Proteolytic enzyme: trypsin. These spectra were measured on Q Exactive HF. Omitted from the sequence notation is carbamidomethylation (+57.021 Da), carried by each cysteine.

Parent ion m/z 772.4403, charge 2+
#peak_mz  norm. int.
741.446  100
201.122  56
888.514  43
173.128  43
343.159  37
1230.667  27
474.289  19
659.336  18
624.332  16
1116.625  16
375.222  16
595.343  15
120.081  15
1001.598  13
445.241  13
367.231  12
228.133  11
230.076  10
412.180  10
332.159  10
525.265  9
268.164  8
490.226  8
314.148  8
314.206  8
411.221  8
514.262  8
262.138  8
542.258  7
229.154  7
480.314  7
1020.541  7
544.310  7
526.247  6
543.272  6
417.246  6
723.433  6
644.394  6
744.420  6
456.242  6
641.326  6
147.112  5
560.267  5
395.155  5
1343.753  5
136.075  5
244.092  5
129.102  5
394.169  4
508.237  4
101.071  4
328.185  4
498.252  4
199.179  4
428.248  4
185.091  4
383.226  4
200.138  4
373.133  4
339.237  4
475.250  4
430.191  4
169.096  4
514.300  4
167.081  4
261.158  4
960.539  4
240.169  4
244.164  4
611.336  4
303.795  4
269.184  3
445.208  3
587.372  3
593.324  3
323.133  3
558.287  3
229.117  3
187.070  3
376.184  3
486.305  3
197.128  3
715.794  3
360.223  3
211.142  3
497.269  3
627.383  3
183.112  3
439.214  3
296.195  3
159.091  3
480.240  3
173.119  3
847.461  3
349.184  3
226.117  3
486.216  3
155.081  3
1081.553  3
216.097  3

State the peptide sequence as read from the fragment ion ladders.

A neutral mass of 1542.866 Da follows from the precursor at m/z 772.4403 with charge 2+.

y ladder, read from the C-terminal end, beginning with water plus a proton (19.018):
y1 147.112: +128.094 = K
y2 262.138: +115.026 = D
y3 375.222: +113.084 = L/I
y4 474.289: +99.067 = V
y5 587.372: +113.083 = L/I
y6 644.394: +57.022 = G
y7 741.446: +97.052 = P
y8 888.514: +147.068 = F
y9 1001.598: +113.084 = L/I
y10 1116.625: +115.027 = D
y11 1230.667: +114.042 = N
y12 1343.753: +113.086 = L/I
Between the last y ion and the whole peptide (MH+): 200.12 = a gap that fits L/I + S, or T + V (order open)

b series, reading in from the N-terminus, initial value a proton (1.007):
b2 201.122: +200.115 = a gap that fits L/I + S, or T + V (order open)
b3 314.206: +113.084 = L/I
b4 428.248: +114.042 = N
b5 543.272: +115.024 = D

That gives <200.115>LNDLFPGLVLDK; these steps do not settle the rest. Any L could be I.

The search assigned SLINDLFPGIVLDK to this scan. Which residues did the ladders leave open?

SL accounts for the 200.115 gap (calc. 200.116).
Peptide mass: 1542.866 Da (calculated).

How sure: 99%
Assigned peaks: 741.446 = y7 | 201.122 = b2 | 888.514 = y8 | 173.128 = a2 | 343.159 = IND internal | 1230.667 = y11 | 474.289 = y4 | 1116.625 = y10 | 375.222 = y3 | 595.343 = PGIVLD internal | 120.081 = Imm-F | 1001.598 = y9 | 367.231 = PGIV internal | 228.133 = IN internal | 230.076 = ND internal | 525.265 = b5-H2O | 268.164 = PGI internal | 490.226 = NDLF internal | 314.206 = b3 | 411.221 = b4-NH3 | 262.138 = y2 | 480.314 = PGIVL internal | 526.247 = b5-NH3 | 543.272 = b5 | 723.433 = y7-H2O | 644.394 = y6 | 456.242 = LIND internal | 147.112 = y1 | 1343.753 = y12 | 129.102 = y1-H2O | 328.185 = VLD internal | 428.248 = b4 | 200.138 = IN-CO internal | 261.158 = LF internal | 587.372 = y5 | 229.117 = DL internal | 376.184 = DLF internal | 183.112 = b2-H2O | 296.195 = b3-H2O | 155.081 = PG internal